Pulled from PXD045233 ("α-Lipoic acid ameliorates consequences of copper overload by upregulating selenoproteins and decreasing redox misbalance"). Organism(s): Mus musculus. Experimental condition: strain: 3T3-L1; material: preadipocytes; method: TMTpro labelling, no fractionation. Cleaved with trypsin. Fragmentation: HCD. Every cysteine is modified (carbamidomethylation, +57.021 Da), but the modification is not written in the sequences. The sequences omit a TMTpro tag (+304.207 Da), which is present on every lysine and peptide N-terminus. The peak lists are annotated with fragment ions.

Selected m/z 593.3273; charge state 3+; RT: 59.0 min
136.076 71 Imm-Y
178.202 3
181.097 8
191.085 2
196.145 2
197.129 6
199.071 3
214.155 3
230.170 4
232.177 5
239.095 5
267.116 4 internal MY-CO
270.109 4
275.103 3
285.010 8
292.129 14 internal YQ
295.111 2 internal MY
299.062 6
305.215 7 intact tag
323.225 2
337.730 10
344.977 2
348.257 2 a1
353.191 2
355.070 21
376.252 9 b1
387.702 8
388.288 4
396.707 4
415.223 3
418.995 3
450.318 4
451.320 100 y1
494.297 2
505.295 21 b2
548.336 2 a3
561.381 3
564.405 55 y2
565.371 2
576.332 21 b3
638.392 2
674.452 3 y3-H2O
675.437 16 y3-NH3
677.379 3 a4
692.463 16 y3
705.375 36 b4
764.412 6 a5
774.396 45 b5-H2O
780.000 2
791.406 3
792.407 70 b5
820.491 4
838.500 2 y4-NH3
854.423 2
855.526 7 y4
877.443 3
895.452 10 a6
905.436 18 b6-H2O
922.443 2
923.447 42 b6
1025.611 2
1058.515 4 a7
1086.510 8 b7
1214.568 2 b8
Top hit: AEAESMYQIK - confident
Modified residues: only the fixed ones
Theoretical neutral mass: 1776.9577 Da
Cleavages seen: 9 of 9
Order not fixed by the main ion series: none